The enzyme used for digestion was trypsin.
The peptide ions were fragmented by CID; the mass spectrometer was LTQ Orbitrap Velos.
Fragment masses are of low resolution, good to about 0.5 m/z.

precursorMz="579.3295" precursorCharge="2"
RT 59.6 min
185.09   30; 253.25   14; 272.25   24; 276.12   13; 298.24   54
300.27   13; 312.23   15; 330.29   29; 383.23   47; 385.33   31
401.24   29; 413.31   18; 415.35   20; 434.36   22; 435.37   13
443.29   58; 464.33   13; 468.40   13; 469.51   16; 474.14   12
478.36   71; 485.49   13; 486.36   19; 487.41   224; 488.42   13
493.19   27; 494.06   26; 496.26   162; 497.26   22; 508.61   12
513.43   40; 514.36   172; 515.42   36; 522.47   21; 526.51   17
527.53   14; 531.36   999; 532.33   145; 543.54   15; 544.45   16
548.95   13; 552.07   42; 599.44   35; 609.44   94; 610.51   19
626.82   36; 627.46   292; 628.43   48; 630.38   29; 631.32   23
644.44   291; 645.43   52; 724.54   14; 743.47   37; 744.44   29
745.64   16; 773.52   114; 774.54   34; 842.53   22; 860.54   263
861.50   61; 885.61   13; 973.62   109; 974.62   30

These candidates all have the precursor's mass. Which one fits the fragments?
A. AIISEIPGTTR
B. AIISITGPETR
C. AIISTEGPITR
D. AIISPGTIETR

A, that is, AIISEIPGTTR.

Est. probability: 0.99
Marked peaks: b2 (185.09), b3 (298.24), b4 (385.33), y4 (434.36), y9++ (487.41), b5-H2O (496.26), b5-H2O iso1 (497.26), y5-H2O (513.43), b5 (514.36), b5 iso1 (515.42), y5 (531.36), y5 iso1 (532.33), a6 (599.44), b6-H2O (609.44), b6-H2O iso1 (610.51), b6 (627.46), b6 iso1 (628.43), y6 (644.44), y6 iso1 (645.43), b7 (724.54), y7 (773.52), y7 iso1 (774.54), y8-H2O (842.53), y8 (860.54), y8 iso1 (861.50), y9 (973.62), y9 iso1 (974.62)